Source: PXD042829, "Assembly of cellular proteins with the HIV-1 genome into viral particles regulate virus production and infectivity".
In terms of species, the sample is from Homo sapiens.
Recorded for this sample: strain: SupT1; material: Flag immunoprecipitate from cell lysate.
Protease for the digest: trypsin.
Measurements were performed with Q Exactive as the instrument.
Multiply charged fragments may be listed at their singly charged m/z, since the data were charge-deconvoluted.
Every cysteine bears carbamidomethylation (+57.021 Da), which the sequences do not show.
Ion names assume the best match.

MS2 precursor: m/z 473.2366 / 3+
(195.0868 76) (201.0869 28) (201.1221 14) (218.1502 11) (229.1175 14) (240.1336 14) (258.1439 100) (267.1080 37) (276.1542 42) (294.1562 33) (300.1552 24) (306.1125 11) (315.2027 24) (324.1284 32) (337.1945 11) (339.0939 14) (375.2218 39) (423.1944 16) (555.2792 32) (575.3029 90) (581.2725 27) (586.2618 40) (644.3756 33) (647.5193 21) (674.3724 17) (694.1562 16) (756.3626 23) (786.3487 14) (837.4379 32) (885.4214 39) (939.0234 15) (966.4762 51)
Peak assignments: 258.1439 = b3, 575.3029 = y5, 195.0868 = internal-GH, 966.4762 = y8, 276.1542 = y2, 375.2218 = y3, 267.1080 = internal-HE, 294.1562 = internal-VGH, 837.4379 = y7, 324.1284 = internal-GHE, 201.0869 = internal-AE, 581.2725 = b6, 300.1552 = internal-VAE, 674.3724 = y6, 201.1221 = internal-EV-CO, 240.1336 = b3-H2O, 229.1175 = internal-EV
Proposed peptide: SAVGHEYVAEVEK - near certain
Modified residues: none
Calculated mass: 1416.6885 Da
Precursor mass error: -0.4 ppm
Intensity explained: 68%
Cleavages seen: 7 of 12